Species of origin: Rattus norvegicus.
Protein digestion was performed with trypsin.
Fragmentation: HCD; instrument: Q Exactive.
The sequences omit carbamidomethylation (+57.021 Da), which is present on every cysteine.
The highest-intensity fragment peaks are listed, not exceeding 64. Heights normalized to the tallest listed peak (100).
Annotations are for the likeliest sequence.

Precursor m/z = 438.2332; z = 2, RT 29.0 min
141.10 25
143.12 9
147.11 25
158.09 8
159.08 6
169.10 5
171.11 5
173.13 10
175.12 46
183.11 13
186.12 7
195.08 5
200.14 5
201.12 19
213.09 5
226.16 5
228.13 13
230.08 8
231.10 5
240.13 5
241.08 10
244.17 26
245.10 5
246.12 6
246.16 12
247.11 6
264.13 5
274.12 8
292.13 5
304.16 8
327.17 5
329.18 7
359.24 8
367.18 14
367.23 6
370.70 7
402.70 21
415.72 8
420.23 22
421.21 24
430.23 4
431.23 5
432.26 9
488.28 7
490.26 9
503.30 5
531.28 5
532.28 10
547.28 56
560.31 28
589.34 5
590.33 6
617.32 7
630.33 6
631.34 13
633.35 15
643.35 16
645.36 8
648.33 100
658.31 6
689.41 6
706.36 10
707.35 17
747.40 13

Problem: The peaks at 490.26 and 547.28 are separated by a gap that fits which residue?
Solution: The gap amounts to 57.02; the matching residue is glycine (G) at residue mass 57.02.

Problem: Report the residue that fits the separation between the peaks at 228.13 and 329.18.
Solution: A gap of 101.05 fits threonine (T), residue mass 101.05.

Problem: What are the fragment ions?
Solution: 648.33 -> y6, 547.28 -> y5, 175.12 -> y1, 747.40 -> y7, 228.13 -> b3, 490.26 -> y4, 158.09 -> y1-NH3, 304.16 -> y2, 329.18 -> b4, 630.33 -> y6-H2O, 200.14 -> a3

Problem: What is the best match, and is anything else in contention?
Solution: GAVTGSVER (0.99)

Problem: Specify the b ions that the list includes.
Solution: b3 and b4.

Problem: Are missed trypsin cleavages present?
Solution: Zero missed sites.

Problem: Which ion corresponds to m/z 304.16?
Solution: The ion observed at m/z 304.16 is y2. It represents the last 2 residues (ER), charge 1+.